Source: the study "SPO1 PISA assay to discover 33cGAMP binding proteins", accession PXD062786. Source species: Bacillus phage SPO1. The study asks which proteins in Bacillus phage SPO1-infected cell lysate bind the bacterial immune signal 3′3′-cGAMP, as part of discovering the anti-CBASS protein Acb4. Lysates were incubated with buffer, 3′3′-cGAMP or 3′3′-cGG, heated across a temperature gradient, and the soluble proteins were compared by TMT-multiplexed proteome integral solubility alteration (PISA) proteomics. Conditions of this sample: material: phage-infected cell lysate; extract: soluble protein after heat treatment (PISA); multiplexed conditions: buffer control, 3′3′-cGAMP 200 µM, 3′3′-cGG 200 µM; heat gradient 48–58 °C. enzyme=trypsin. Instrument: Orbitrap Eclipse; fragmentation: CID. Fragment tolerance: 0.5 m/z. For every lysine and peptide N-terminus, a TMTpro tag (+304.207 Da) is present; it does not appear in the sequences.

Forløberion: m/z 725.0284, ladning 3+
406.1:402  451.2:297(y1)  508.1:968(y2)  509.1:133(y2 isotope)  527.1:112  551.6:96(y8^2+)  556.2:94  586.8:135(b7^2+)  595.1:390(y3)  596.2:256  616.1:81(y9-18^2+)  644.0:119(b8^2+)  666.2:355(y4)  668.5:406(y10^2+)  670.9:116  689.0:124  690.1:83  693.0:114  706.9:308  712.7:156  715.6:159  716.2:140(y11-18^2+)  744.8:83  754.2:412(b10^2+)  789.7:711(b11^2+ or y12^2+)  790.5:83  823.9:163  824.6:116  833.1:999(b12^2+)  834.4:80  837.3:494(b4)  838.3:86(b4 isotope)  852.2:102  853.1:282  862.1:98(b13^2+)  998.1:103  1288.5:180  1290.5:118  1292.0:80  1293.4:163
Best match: YQQISM[Oxidation]TDGM[Dioxidation]ASGK [75%]
Measured neutral mass: 2172.063 Da